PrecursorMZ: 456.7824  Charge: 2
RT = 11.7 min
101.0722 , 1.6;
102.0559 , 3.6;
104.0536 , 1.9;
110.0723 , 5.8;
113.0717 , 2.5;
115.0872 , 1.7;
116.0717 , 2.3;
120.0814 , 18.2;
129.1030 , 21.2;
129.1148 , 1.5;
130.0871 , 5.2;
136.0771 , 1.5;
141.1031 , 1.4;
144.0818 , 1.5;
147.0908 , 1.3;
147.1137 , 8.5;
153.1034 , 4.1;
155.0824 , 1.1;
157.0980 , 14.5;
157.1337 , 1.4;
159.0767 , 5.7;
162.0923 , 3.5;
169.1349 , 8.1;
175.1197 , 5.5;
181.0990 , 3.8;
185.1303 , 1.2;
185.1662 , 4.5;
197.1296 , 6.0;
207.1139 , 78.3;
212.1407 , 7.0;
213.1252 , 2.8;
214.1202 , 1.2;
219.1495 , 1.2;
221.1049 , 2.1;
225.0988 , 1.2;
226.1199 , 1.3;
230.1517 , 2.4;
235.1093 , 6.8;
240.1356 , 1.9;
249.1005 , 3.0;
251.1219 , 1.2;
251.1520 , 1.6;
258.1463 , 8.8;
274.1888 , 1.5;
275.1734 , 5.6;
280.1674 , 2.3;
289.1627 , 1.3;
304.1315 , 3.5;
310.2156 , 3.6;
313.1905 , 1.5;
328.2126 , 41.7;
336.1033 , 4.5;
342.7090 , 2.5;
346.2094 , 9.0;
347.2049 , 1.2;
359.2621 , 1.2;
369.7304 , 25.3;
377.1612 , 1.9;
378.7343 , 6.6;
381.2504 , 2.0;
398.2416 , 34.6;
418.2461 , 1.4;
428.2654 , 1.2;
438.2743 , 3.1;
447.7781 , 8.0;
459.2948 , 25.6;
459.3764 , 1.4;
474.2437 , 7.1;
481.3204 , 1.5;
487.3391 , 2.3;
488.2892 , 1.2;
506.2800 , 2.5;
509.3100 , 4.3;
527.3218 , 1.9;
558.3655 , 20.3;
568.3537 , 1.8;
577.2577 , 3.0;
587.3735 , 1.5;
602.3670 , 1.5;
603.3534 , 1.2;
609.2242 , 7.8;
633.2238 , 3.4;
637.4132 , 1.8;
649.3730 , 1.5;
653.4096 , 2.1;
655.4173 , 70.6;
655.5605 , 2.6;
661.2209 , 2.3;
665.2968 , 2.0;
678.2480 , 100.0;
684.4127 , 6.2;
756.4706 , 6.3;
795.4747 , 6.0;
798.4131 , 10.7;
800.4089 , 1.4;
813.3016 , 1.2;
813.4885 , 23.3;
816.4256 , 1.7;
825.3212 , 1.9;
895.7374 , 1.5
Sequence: VGTPVLAGAK 99%
Monoisotopic mass: 911.5440 Da
Cleavages seen: 8 of 9
Protein match: Large ribosomal subunit protein bL21 (rplU, A0A8S0WKJ6)
Residues: 49-58
Taxon: Acididesulfobacillus acetoxydans
Fragment assignments: 147.1137 is y1; 275.1734 is y3; 346.2094 is y4; 459.2948 is y5; 230.1517 is y5++; 558.3655 is y6; 655.4173 is y7; 328.2126 is y7++; 756.4706 is y8; 378.7343 is y8++; 813.4885 is y9; 157.0980 is b2; 258.1463 is b3; 130.0871 is y1-NH3; 369.7304 is y8-H2O++; 795.4747 is y9-H2O; 398.2416 is y9-H2O++; 240.1356 is b3-H2O; 129.1030 is a2; 447.7781 is precursor-H2O++; 157.1337 is int(LA-CO); 159.0767 is int(GT); 169.1349 is int(PV-CO); 185.1303 is int(LA); 197.1296 is int(PV); 310.2156 is int(PVL); 313.1905 is int(LAGA); 381.2504 is int(PVLA); 438.2743 is int(PVLAG); 509.3100 is int(PVLAGA)

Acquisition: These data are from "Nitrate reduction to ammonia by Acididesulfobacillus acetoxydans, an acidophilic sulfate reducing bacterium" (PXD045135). Organism of origin: Acididesulfobacillus acetoxydans. Acididesulfobacillus acetoxydans, an acidophilic sulfate reducer, was grown with nitrate or sulfate as electron acceptor to find enzymes of dissimilatory nitrate reduction to ammonium. Comparative proteomics of four biological replicates per condition was performed. Sample details: strain: DSM 29876; material: cells; medium: anoxic basal medium with glycerol and yeast extract; time: mid-exponential phase; treatment: nitrate as electron acceptor (20 mM nitrate). Enzymatic digestion was performed using trypsin. The spectra come from Orbitrap Exploris 480, and fragmentation was by HCD.